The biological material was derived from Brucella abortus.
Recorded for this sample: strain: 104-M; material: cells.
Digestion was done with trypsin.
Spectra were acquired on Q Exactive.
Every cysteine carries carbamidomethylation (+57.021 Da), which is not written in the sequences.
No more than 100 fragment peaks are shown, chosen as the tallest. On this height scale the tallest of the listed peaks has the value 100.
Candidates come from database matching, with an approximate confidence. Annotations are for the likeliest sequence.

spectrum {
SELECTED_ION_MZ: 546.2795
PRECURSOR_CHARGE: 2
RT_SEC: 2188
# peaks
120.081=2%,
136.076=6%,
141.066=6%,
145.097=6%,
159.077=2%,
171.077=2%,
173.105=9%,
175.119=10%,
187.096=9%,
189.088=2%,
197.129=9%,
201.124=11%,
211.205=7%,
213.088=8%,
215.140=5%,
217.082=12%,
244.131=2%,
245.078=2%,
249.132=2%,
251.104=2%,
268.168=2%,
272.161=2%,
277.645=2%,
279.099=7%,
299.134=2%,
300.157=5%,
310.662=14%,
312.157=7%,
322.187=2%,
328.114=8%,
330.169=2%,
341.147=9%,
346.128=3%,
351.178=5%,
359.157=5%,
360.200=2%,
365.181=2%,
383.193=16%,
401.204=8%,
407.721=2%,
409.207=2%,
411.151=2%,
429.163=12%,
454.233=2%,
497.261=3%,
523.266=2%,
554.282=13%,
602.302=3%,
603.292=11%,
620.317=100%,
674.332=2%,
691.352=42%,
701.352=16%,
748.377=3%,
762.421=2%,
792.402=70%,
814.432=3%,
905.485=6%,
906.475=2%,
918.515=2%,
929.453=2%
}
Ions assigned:
mz,ion
175.119,y1 +R
322.187,y2 +F
523.266,y4 +SN
620.317,y5 +P
310.662,y5++
691.352,y6 +A
792.402,y7 +T
905.485,y8 +I
300.157,b3 +ADI
401.204,b4 +T
602.302,y5-H2O
603.292,y5-NH3
674.332,y6-NH3
383.193,b4-H2O
454.233,b5-H2O
159.077,a2
272.161,a3
197.129,IT-H2O internal
215.140,IT internal
299.134,PSN internal
312.157,DIT-H2O internal
330.169,DIT internal
120.081,imm. F
Possible sequences:
1. ADITAPSNFR | 99%
Chemical formula: C47H74N14O16
Calculated monoisotopic mass: 1090.5407 Da
Bond coverage: 7 of 9
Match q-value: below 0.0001
Looks chimeric with: YDIFGHGGAR/2 at m/z 546.77, with b2 279.099, y4 360.200, y5 497.261, y6 554.282, y7 701.352, y8 814.432